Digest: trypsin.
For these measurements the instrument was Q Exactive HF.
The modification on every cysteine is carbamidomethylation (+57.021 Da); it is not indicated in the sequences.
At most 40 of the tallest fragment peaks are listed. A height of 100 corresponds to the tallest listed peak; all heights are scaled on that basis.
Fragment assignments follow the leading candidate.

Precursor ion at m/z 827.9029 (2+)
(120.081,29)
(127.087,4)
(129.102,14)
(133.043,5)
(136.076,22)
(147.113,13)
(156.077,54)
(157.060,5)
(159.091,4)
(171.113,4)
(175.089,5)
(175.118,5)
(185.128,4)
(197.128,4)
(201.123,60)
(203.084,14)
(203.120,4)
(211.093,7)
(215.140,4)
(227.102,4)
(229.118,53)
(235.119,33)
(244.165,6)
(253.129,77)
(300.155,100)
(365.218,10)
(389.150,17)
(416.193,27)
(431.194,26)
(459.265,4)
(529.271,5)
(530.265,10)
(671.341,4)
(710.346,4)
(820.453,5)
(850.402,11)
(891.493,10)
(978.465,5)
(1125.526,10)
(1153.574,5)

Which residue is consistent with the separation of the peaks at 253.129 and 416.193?
A residue mass of 163.063, that of tyrosine (Y), matches the observed gap of 163.064.

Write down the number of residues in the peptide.
It has 14 residues.

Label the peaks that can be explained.
156.077 y1, 253.129 y2, 416.193 y3, 529.271 y4, 850.402 y7, 978.465 y8, 1125.526 y9, 229.118 b2, 300.155 b3, 431.194 b4, 530.265 b5, 235.119 y2-H2O, 201.123 a2, 175.089 internal AM-CO, 185.128 internal IA, 203.084 internal AM, 120.081 F immonium, 136.076 Y immonium

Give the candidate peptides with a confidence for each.
* DIAMVFQSYALYPH, 0.99